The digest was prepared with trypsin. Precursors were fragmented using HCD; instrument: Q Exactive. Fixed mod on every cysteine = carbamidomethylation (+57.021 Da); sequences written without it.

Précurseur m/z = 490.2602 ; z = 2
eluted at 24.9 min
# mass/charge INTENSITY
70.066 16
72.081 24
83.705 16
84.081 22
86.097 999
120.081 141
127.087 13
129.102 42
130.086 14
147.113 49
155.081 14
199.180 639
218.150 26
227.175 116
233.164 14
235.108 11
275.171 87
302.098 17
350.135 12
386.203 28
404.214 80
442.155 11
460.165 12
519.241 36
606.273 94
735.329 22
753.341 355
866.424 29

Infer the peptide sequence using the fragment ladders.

The precursor m/z of 490.2602 at charge 2+ translates to a neutral mass of 978.506 Da.

From the C-terminus, the y series, with water plus one proton (19.018) as its origin:
y1 147.113: +128.095 = K
y2 218.150: +71.037 = A
y3 275.171: +57.021 = G
y4 404.214: +129.043 = E
y5 519.241: +115.027 = D
y6 606.273: +87.032 = S
y7 753.341: +147.068 = F
y8 866.424: +113.083 = L/I
MH+ exceeds the last y ion by 113.09, corresponding to L/I

The peptide in the match is LIFSDEGAK, at 978.502 Da by calculation. The ladders do not distinguish L from I.

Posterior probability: 99%
Assignments:
  84.081 immonium K-NH3
  86.097 immonium L/I
  120.081 immonium F
  129.102 y1-H2O
  130.086 y1-NH3
  147.113 y1
  199.180 a2
  218.150 y2
  227.175 b2
  235.108 internal FS
  275.171 y3
  302.098 internal DEG
  350.135 internal FSD
  386.203 y4-H2O
  404.214 y4
  519.241 y5
  606.273 y6
  735.329 y7-H2O
  753.341 y7
  866.424 y8